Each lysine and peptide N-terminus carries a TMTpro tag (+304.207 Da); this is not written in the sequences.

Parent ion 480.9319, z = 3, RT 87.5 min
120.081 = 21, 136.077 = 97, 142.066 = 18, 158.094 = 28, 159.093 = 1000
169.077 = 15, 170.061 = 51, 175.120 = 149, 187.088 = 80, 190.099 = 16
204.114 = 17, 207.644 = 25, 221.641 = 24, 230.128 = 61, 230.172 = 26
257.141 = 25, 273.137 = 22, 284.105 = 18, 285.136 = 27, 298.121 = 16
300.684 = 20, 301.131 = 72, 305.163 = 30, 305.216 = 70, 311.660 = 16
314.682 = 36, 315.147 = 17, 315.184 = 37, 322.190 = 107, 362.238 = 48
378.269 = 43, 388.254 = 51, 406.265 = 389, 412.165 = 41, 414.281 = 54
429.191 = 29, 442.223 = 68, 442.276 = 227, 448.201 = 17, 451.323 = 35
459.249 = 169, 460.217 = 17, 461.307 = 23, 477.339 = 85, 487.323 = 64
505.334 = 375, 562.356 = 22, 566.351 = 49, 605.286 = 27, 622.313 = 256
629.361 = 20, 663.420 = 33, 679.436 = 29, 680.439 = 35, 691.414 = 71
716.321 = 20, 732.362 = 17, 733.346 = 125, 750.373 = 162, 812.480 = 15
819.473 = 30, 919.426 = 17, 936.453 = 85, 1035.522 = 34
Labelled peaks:
120.081  immonium F
136.077  immonium Y
158.094  y1-NH3
159.093  immonium W
175.120  y1
230.128  y3^2
257.141  int. HF-CO
273.137  int. YH-CO
285.136  int. HF
301.131  int. YH
305.163  y2-NH3
305.216  tag ion
311.660  y4^2
315.147  int. WQ
322.190  y2
378.269  a1
406.265  b1
429.191  int. QYH
442.223  y3-NH3
448.201  int. YHF
459.249  y3
460.217  y6-NH3^2
477.339  a2
487.323  b2-H2O
505.334  b2
605.286  y4-NH3
622.313  y4
663.420  a3
691.414  b3
733.346  y5-NH3
750.373  y5
819.473  b4
919.426  y6-NH3
936.453  y6
1035.522  y7
Sequence: TVWQYHFR
Estimated probability: 0.99
PTMs: only the fixed ones; Error: +7.2 ppm; Bond coverage: 7 of 7; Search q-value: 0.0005; Species: Mus musculus

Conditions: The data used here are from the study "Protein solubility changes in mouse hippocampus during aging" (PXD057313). The sample comes from Mus musculus. Protein digestion was performed with trypsin. The fragmentation method was HCD, and the measurements were made on Orbitrap Exploris 480.